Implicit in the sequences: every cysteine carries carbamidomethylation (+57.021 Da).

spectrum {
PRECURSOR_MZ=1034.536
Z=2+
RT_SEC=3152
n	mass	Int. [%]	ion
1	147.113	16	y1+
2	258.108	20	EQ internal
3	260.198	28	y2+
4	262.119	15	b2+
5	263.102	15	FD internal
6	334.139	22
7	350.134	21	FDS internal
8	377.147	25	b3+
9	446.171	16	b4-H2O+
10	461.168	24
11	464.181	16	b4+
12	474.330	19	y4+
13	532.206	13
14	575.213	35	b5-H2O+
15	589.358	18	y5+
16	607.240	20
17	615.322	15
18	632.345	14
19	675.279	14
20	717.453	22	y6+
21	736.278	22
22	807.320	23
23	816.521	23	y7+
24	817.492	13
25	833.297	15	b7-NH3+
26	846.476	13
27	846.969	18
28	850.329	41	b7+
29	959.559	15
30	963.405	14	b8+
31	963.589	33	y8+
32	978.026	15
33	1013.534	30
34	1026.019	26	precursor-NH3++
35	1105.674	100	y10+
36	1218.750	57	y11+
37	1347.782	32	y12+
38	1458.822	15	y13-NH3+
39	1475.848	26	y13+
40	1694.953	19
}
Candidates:
  [+43.0058]-AFDSEQEIAAFVKDTILK (confidence 0.90)
Formula: C93H146N22O31; Measured neutral mass: 2067.057 Da; Order taken from the database: A1-F2, T15-I16

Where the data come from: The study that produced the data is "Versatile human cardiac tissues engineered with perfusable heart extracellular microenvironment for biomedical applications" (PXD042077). Sample from Sus scrofa domesticus. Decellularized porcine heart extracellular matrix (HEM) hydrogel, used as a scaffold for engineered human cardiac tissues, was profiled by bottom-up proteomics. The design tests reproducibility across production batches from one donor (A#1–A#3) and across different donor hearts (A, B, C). Conditions of this sample: material: decellularized heart extracellular matrix hydrogel. Enzymatic digestion was performed using trypsin. Instrument: Q Exactive HF; fragmentation: HCD.